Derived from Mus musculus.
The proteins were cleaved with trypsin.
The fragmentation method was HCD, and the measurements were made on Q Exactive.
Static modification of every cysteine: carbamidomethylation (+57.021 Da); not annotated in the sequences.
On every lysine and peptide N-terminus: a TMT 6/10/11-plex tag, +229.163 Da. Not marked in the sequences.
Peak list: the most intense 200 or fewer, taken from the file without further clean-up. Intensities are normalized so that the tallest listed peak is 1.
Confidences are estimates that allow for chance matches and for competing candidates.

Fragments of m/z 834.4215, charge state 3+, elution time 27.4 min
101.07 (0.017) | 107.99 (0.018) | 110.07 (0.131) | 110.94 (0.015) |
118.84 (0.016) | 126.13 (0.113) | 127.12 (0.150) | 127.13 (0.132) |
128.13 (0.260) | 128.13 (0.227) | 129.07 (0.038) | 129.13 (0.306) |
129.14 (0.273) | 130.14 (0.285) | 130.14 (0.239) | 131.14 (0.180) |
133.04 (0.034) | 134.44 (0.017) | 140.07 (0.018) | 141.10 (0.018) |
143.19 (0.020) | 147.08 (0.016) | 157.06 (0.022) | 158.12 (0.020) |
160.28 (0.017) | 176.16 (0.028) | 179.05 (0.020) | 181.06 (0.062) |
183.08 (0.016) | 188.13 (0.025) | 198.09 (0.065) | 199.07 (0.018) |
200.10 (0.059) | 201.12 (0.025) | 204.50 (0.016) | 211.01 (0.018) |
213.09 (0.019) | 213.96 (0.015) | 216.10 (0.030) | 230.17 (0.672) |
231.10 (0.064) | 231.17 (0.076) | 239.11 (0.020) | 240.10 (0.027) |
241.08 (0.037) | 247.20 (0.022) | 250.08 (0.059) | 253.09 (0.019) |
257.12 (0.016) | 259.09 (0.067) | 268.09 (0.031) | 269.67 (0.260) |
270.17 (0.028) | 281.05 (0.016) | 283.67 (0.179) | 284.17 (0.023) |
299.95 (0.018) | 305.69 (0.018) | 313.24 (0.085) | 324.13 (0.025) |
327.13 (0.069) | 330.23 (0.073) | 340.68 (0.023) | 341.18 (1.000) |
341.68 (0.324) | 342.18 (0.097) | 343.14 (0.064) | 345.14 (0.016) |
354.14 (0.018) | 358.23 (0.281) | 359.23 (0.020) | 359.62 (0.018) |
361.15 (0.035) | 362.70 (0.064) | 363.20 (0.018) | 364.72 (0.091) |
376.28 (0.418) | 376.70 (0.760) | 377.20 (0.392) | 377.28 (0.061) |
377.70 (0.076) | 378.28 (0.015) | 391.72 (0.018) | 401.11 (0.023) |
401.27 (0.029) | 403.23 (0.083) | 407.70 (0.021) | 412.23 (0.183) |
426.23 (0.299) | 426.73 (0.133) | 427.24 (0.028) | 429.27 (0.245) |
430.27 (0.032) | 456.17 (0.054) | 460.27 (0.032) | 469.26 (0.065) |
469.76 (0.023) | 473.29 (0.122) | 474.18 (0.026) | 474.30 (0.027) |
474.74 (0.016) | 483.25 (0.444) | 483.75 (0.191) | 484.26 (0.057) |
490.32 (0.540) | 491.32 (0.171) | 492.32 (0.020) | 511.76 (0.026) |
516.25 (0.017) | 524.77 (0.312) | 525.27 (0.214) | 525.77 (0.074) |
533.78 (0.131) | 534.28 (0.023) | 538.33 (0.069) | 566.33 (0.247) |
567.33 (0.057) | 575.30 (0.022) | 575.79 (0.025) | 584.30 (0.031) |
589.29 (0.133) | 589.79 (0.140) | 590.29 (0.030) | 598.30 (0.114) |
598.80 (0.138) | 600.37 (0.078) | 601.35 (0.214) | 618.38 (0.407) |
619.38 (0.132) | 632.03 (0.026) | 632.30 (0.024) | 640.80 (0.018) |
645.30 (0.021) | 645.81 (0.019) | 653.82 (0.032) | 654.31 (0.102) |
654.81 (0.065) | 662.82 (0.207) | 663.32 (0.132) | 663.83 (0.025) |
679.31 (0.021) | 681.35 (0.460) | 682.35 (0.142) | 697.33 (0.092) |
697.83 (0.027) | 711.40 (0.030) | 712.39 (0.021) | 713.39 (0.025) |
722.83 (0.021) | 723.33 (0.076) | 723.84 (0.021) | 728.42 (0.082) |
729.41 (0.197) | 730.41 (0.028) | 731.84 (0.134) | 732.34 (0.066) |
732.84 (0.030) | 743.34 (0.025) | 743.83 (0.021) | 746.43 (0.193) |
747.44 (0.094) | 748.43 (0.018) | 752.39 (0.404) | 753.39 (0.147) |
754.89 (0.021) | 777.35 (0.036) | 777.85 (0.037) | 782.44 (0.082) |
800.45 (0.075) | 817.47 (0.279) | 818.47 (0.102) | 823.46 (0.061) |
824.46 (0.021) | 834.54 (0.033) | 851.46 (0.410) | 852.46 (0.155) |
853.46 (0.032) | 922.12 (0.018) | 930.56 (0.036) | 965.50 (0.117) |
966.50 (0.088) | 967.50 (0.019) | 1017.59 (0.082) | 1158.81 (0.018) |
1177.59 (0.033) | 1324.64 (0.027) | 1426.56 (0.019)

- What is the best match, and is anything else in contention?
  QAHDAVNTEECSLAQQNK, probability 0.99

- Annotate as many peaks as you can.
  101.07 imm. Q | 110.07 imm. H | 126.13 tag reporter | 127.12 tag reporter | 127.13 tag reporter | 128.13 tag reporter | 128.13 tag reporter | 129.13 tag reporter | 129.14 tag reporter | 130.14 tag reporter | 130.14 tag reporter | 131.14 tag reporter | 133.04 imm. C(cam) | 198.09 internal NT-H2O | 200.10 internal AQ | 201.12 internal SL | 213.09 internal TE-H2O | 216.10 internal NT | 230.17 intact tag | 231.10 internal TE | 231.17 intact tag 13C | 241.08 internal EE-H2O | 253.09 internal HD | 257.12 internal QQ | 259.09 internal EE | 283.67 b3^2+ | 284.17 b3^2+ 13C | 324.13 internal AHD | 327.13 internal NTE-H2O | 330.23 a1 | 341.18 b4^2+ | 341.68 b4^2+ 13C | 342.18 b4^2+ 13C2 | 343.14 internal CSL-H2O | 345.14 internal NTE | 358.23 b1 | 359.23 b1 13C | 361.15 internal CSL | 376.28 y1 | 376.70 b5^2+ | 377.20 b5^2+ 13C | 377.28 y1 13C | 377.70 b5^2+ 13C2 | 378.28 y1 13C2 | 401.27 a2 | 412.23 b2-NH3 | 426.23 b6^2+ | 426.73 b6^2+ 13C | 427.24 b6^2+ 13C2 | 429.27 b2 | 430.27 b2 13C | 473.29 y2-NH3 | 474.18 internal NTEE | 474.30 y2-NH3 13C | 474.74 b7-NH3^2+ | 483.25 b7^2+ | 483.75 b7^2+ 13C | 484.26 b7^2+ 13C2 | 490.32 y2 | 491.32 y2 13C | 492.32 y2 13C2 | 524.77 b8-H2O^2+ | 525.27 b8-H2O^2+ 13C | 525.77 b8-H2O^2+ 13C2 | 533.78 b8^2+ | 534.28 b8^2+ 13C | 538.33 a3 | 566.33 b3 | 567.33 b3 13C | 589.29 b9-H2O^2+ | 589.79 b9-NH3^2+ | 590.29 b9-NH3^2+ 13C | 598.30 b9^2+ | 598.80 b9^2+ 13C | 600.37 y3-H2O | 601.35 y3-NH3 | 618.38 y3 | 619.38 y3 13C | 653.82 b10-H2O^2+ | 654.31 b10-NH3^2+ | 654.81 b10-NH3^2+ 13C | 662.82 b10^2+ | 663.32 b10^2+ 13C | 663.83 b10^2+ 13C2 | 681.35 b4 | 682.35 b4 13C | 728.42 y4-H2O | 729.41 y4-NH3 | 730.41 y4-NH3 13C | 746.43 y4 | 747.44 y4 13C | 752.39 b5 | 753.39 b5 13C | 777.35 b12-H2O^2+ | 777.85 b12-H2O^2+ 13C | 800.45 y5-NH3 | 817.47 y5 | 818.47 y5 13C | 823.46 a6 | 824.46 a6 13C | 851.46 b6 | 852.46 b6 13C | 853.46 b6 13C2 | 930.56 y6 | 965.50 b7 | 966.50 b7 13C | 967.50 b7 13C2 | 1017.59 y7 | 1324.64 b10

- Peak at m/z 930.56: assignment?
  That's y6 at m/z 930.56, in other words the last 6 residues (LAQQNK), charge 1+.

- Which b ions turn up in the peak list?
  b1, b2, b3, b4, b5, b6, b7, b8, b9 and b10.

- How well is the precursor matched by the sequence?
  The error is +1.8 ppm, given a calculated m/z of 834.4200.